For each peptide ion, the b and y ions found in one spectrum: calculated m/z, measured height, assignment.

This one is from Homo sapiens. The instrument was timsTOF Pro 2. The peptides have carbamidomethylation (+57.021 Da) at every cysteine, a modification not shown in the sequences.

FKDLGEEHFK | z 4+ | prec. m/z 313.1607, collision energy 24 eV
276.171/76.81 (b2)
280.645/58.54 (y4(2+))
294.181/69.04 (y2)
373.677/100.00 (y6(2+))
391.198/29.83 (b3)
431.240/55.22 (y3)
560.283/22.66 (y4)
689.325/24.87 (y5)
746.347/34.81 (y6)

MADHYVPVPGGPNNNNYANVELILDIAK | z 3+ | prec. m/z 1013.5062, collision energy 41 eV
446.261/26.34 (y4)
455.171/48.02 (b4)
559.345/35.01 (y5)
611.290/34.67 (b12(2+))
618.234/33.57 (b5)
672.429/21.66 (y6)
717.302/61.04 (b6)
725.333/26.00 (b14(2+))
738.409/33.57 (y13(2+))
782.354/18.05 (b15(2+))
785.513/23.11 (y7)
814.355/18.77 (b7)
839.376/32.50 (b16(2+))
852.452/42.97 (y15(2+))
913.424/85.94 (b8)
914.556/3.25 (y8)
920.907/17.33 (b17(2+))
956.426/34.67 (b18(2+))
958.000/44.04 (y17(2+))
986.510/30.69 (y18(2+))
1010.476/23.46 (b9)
1013.447/38.62 (b19(2+))
1013.624/58.11 (y9)
1015.021/42.60 (y19(2+))
1062.981/24.55 (b20(2+))
1063.547/100.00 (y20(2+))
1067.498/31.05 (b10)
1124.519/19.13 (b11)
1127.667/22.39 (y10)
1161.608/46.58 (y22(2+))
1184.045/3.61 (b22(2+))
1198.704/37.55 (y11)
1297.129/27.81 (b24(2+))
1335.615/21.66 (b13)
1354.642/23.46 (b25(2+))
1361.767/17.69 (y12)
1446.703/30.69 (b27(2+))
1475.810/7.94 (y13)
1677.744/14.07 (b16)

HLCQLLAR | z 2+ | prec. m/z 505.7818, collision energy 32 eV
251.150/30.54 (b2)
411.181/19.80 (b3)
472.324/30.20 (y4)
539.240/16.11 (b4)
600.383/20.47 (y5)
652.324/28.86 (b5)
760.413/60.74 (y6)
765.408/10.40 (b6)
873.497/100.00 (y7)

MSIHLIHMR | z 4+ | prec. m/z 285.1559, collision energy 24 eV
306.159/62.40 (y2)
403.726/78.32 (y6(2+))
443.218/54.79 (y3)
556.302/100.00 (y4)
669.386/84.72 (y5)
806.445/28.66 (y6)

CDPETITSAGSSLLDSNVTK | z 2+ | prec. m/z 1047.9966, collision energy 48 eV
248.160/67.97 (y2)
276.065/100.00 (b2)
347.229/51.12 (y3)
373.118/11.24 (b3)
461.272/45.51 (y4)
502.160/28.66 (b4)
548.304/37.08 (y5)
603.208/65.72 (b5)
663.331/38.21 (y6)
716.292/32.03 (b6)
776.415/40.45 (y7)
817.340/38.21 (b7)
889.499/32.59 (y8)
904.372/44.95 (b8)
975.409/39.33 (b9)
976.531/41.02 (y9)
1063.563/49.44 (y10)
1120.584/47.19 (y11)
1191.622/27.54 (y12)
1278.654/26.98 (y13)
1319.578/20.79 (b13)
1379.701/17.42 (y14)
1492.785/33.15 (y15)
1547.689/10.68 (b15)
1593.833/30.35 (y16)

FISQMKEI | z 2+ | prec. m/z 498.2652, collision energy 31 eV
261.160/11.94 (b2)
348.192/4.37 (b3)
476.250/4.49 (b4)
607.291/1.48 (b5)
735.371/100.00 (y6)
735.386/96.39 (b6)
848.455/3.84 (y7)
864.428/2.78 (b7)

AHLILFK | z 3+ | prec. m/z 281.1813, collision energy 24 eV
209.103/100.00 (b2)
294.181/40.87 (y2)
322.187/41.82 (b3)
407.265/50.98 (y3)
435.271/37.01 (b4)

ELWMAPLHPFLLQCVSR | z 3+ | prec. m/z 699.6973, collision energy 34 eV
243.134/74.32 (b2)
429.213/41.11 (b3)
521.250/27.56 (y4)
560.254/36.91 (b4)
560.303/12.62 (y9(2+))
628.832/47.66 (y10(2+))
649.309/22.42 (y5)
668.350/4.21 (b11(2+))
733.900/43.92 (y12(2+))
762.393/16.36 (y6)
769.419/91.11 (y13(2+))
834.939/100.00 (y14(2+))
927.979/64.50 (y15(2+))
1022.545/22.42 (y8)
1119.598/18.23 (y9)
1256.657/21.96 (y10)

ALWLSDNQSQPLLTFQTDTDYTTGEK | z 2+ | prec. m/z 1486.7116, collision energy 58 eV
914.410/93.99 (y8)
1143.543/67.48 (b10)
1258.543/100.00 (y11)
1405.612/33.74 (y12)
1466.764/83.15 (b13)

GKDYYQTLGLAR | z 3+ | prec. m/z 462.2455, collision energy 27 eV
301.151/26.12 (b3)
359.240/21.92 (y3)
416.262/100.00 (y4)
428.695/24.33 (b7(2+))
461.261/29.74 (y8(2+))
464.214/24.62 (b4)
529.346/26.73 (y5)
627.277/46.56 (b5)
630.393/67.29 (y6)
755.336/31.84 (b6)
758.452/27.03 (y7)
856.384/15.01 (b7)

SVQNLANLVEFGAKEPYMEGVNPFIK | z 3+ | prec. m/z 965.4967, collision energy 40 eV
315.166/50.00 (b3)
429.209/39.77 (b4)
542.293/36.13 (b5)
613.330/33.74 (b6)
618.361/25.29 (y5)
647.829/57.23 (y11(2+))
774.451/37.35 (y7)
776.397/63.87 (y13(2+))
800.920/97.61 (b15(2+))
811.916/54.20 (y14(2+))
840.427/43.97 (y15(2+))
840.457/91.55 (b8)
903.493/33.74 (y8)
913.961/84.33 (y16(2+))
930.978/22.29 (b17(2+))
939.526/27.71 (b9)
978.482/75.29 (y17(2+))
1028.016/42.16 (y18(2+))
1034.534/23.50 (y9)
1084.558/25.29 (y19(2+))
1141.580/100.00 (y20(2+))
1177.099/53.03 (y21(2+))
1197.597/28.32 (y10)
1233.641/15.66 (y22(2+))
1290.662/41.58 (y23(2+))
1294.650/5.42 (y11)
1354.691/72.90 (y24(2+))
1622.825/12.65 (y14)

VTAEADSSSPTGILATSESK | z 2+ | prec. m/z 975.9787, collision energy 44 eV
363.187/68.90 (y3)
401.203/54.05 (b4)
472.240/64.21 (b5)
551.267/51.37 (y5)
587.267/50.68 (b6)
622.304/100.00 (y6)
674.299/31.08 (b7)
735.388/37.84 (y7)
1006.542/21.62 (y10)
1103.594/57.42 (y11)
1190.626/45.26 (y12)
1277.658/29.05 (y13)
1329.653/30.40 (b14)
1364.690/93.26 (y14)
1400.690/27.03 (b15)
1479.717/68.90 (y15)

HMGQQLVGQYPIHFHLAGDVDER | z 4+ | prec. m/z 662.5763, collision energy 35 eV
269.107/14.37 (b2)
291.626/26.03 (b5(2+))
304.162/17.29 (y2)
317.146/23.50 (y5(2+))
326.128/11.46 (b3)
348.168/19.42 (b6(2+))
397.703/18.44 (b7(2+))
419.188/16.31 (y3)
426.213/31.25 (b8(2+))
437.717/20.58 (y8(2+))
454.187/11.07 (b4)
490.243/16.50 (b9(2+))
518.257/36.50 (y4)
571.774/13.01 (b10(2+))
579.781/13.98 (y10(2+))
582.245/68.55 (b5)
633.284/7.38 (y5)
648.310/21.36 (y11(2+))
690.305/15.54 (y6)
695.329/20.58 (b6)
704.852/20.19 (y12(2+))
745.372/20.19 (b13(2+))
753.378/99.02 (y13(2+))
761.342/42.53 (y7)
794.398/16.89 (b7)
834.910/36.11 (y14(2+))
851.419/34.38 (b8)
874.427/28.15 (y8)
887.436/8.54 (b15(2+))
898.939/9.52 (y15(2+))
927.450/100.00 (y16(2+))
976.984/14.37 (y17(2+))
979.478/28.93 (b9)
979.496/16.11 (b17(2+))
1011.485/14.17 (y9)
1033.526/16.89 (y18(2+))
1097.556/13.01 (y19(2+))
1142.541/8.74 (b10)
1158.554/9.32 (y10)
1172.568/1.75 (b21(2+))

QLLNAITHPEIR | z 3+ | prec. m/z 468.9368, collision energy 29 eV
376.706/100.00 (y6(2+))
433.248/82.23 (y7(2+))
514.298/60.74 (y4)
651.357/62.60 (y5)
752.405/78.52 (y6)
865.489/72.90 (y7)
936.526/42.07 (y8)